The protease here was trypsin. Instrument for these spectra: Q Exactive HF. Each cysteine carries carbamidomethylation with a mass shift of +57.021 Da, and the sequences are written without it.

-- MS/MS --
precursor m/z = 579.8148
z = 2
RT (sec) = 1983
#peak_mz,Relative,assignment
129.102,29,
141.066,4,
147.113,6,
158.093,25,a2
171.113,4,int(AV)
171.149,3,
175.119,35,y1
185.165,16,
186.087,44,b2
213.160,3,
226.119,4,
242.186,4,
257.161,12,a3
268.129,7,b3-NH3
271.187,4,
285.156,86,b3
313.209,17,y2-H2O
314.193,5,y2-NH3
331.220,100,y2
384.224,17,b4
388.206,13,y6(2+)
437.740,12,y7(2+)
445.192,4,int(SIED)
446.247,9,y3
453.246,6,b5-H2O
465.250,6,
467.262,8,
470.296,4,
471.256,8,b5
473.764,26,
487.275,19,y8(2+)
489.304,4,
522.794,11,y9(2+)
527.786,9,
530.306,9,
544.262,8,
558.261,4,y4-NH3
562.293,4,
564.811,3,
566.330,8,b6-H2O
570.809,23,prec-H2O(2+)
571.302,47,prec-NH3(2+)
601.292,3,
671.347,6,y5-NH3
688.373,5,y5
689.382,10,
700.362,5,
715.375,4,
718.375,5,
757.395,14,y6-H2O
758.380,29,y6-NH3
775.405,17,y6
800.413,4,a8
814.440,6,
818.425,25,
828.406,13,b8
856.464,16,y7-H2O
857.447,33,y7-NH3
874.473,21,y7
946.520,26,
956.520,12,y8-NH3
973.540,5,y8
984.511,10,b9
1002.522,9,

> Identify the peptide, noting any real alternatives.
NAVVSIEDRR
Conf.: 99%
Looks chimeric with: VLKEAEASIAK (2+), giving 147.113 is y1, 213.160 is b2, 470.296 is b4, 489.304 is y5, 689.382 is y7, 818.425 is y8, 946.520 is y9